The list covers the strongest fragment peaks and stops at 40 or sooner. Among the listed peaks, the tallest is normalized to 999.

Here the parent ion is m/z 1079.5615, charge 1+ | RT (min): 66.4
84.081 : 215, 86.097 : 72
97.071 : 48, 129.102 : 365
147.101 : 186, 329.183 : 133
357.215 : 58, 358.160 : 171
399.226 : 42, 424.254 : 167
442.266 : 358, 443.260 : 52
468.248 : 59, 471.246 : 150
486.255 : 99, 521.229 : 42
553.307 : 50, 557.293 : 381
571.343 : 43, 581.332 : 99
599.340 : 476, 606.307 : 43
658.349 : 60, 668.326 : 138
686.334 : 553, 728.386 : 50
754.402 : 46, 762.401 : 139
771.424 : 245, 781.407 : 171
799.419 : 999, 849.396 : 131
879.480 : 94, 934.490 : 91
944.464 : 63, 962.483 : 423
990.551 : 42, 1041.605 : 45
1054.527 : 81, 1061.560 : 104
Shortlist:
1) AEKLDEIYV (firm)
PTMs: none
Calculated mass: 1078.5546 Da
Share of listed intensity explained: 69%
Cleavages seen: 7 of 8
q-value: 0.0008
Organism: Homo sapiens
Measured neutral mass: 1078.554 Da
Residues the ladder does not order: A1-E2
Fragment assignments: 879.480 = y(7), 329.183 = b(3), 442.266 = b(4), 557.293 = b(5), 686.334 = b(6), 799.419 = b(7), 962.483 = b(8), 424.254 = b(4)-H2O, 668.326 = b(6)-H2O, 781.407 = b(7)-H2O, 944.464 = b(8)-H2O, 771.424 = a(7), 934.490 = a(8), 1061.560 = prec-H2O, 357.215 = internal KLD, 358.160 = internal LDE, 471.246 = internal LDEI, 486.255 = internal EKLD, 84.081 = immonium K-NH3, 86.097 = immonium L/I

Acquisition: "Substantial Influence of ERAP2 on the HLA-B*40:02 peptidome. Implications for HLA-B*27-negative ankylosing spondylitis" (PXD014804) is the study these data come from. The sample comes from Homo sapiens. Experimental condition: strain: HMy2.C1R transfected with HLA-B*40:02; material: B lymphoblastoid cells; extract: HLA class I-bound peptides (W6/32 immunoaffinity, acid elution). The peptides were not produced by a protease digestion step. The spectra come from Q Exactive, and fragmentation was by HCD.